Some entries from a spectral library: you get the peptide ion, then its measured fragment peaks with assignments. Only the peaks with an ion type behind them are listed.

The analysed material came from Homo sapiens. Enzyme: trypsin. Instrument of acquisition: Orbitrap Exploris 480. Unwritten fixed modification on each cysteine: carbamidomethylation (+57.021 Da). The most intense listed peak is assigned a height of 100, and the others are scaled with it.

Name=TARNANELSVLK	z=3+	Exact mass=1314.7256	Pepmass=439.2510
MZ;I;annotation
102.055;37;imm. E
129.103;57;y1-H2O
130.087;19;y1-NH3
145.098;24;a2
147.113;48;y1
173.093;16;b2
260.198;50;y2
314.667;11;b6++
359.271;15;y3
370.677;15;b7-NH3++
379.188;13;b7++
443.244;13;b4
446.298;100;y4
514.275;25;b5
559.384;47;y5
572.333;17;y10++
607.851;16;y11++
628.319;37;b6
688.425;27;y6
740.338;20;b7-NH3
757.361;51;b7
P(correct): 99%